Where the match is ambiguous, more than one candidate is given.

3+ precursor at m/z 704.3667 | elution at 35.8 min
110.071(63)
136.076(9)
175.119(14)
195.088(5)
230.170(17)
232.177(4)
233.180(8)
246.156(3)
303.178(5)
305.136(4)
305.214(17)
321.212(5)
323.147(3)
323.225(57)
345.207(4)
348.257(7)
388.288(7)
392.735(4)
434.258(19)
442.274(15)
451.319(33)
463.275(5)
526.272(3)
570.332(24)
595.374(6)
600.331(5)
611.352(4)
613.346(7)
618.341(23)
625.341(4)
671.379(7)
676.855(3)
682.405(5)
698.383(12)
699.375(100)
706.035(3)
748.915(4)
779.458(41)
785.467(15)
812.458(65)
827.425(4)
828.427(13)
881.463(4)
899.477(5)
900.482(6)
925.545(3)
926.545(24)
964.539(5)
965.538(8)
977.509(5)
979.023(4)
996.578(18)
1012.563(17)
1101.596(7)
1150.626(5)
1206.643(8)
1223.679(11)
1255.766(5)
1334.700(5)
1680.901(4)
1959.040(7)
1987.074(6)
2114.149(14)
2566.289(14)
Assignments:
m/z 451.319: y1
m/z 611.352: y2
m/z 698.383: y3
m/z 827.425: y4
m/z 442.274: b1
m/z 570.332: b2
m/z 699.375: b3
m/z 812.458: b4
m/z 925.545: b5
m/z 463.275: b5 2+
m/z 996.578: b6
m/z 671.379: a3
m/z 110.071: Imm-H
m/z 305.214: intact tag
Top candidate: [TMTpro]-HQELLAC[Carbamidomethyl]QESC[Carbamidomethyl]K[TMTpro]
Conf.: very high, 99%
Modified residues: a TMTpro tag on the N-terminus, carbamidomethylation on C7, carbamidomethylation on C11 and a TMTpro tag on K12; Elemental formula: C76[13C]14H149N21[15N]4O28S2; Monoisotopic mass: 2110.0796 Da; Intensity explained: 44%
Probably co-isolated: [TMTpro]-EPSPPSIHGQPSSGK[TMTpro] [z=3] - y3 595.374, b3 618.341, y4 682.405, y5 779.458, b6 899.477, y7 964.539, b7 1012.563, y8 1101.596, b9 1206.643, b10 1334.700

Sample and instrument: The biological material was derived from Rattus norvegicus. Conditions of this sample: material: hippocampus; time: young adult (8 weeks old at start); tmt mix: ethanol gavage and water gavage rats; fraction: 22. Proteins were digested with trypsin. Run on Q Exactive HF.